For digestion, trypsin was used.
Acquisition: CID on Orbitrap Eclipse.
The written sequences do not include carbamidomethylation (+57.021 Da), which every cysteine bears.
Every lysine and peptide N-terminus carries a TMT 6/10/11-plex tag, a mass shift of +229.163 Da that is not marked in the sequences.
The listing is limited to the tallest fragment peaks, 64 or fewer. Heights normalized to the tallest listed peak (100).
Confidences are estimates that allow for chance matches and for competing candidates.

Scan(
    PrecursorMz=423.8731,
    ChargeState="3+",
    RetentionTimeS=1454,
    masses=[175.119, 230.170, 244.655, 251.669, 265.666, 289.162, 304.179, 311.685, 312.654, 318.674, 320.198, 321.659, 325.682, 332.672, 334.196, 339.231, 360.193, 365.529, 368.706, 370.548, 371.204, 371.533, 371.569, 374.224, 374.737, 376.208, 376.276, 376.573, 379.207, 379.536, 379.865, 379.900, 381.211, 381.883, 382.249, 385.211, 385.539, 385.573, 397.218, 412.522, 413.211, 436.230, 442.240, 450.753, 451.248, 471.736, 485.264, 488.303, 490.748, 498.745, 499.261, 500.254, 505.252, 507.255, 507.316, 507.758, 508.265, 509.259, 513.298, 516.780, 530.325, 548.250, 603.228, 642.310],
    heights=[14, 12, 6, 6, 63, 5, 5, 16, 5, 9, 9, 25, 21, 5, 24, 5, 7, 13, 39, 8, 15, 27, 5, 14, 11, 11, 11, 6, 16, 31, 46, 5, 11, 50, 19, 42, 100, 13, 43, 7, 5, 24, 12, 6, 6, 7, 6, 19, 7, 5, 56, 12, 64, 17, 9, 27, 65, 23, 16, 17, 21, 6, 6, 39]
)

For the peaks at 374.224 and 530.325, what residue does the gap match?
The step is 156.101; arginine (R) has residue mass 156.101 and matches it.

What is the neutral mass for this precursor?
1268.597 Da, obtained as 3 × (m/z − 1.00728).

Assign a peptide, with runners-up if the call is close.
1. SGRHS[Phospho]FNR (0.99)

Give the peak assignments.
175.119 = y1, 230.170 = whole tag, 265.666 = b3(2+), 289.162 = y2, 321.659 = y5-H3PO4(2+), 325.682 = b4-NH3(2+), 334.196 = b4(2+), 368.706 = b5-H3PO4(2+), 374.224 = b2, 436.230 = y3, 442.240 = b6-H3PO4(2+), 499.261 = b7-H3PO4(2+), 505.252 = y4-H3PO4, 513.298 = b3-NH3, 530.325 = b3, 548.250 = b7(2+), 603.228 = y4, 642.310 = y5-H3PO4

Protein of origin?
J domain-containing protein (PF3D7_1142100, Q8IHU4), residues 11 to 18.

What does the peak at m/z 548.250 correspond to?
That peak, m/z 548.250, is b7(2+): the first 7 residues (SGRHSFN), charge 2+.

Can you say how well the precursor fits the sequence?
m/z (calc) = 423.8732; error = -0.3 ppm.

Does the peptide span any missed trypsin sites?
The number of missed sites is 1: after R3.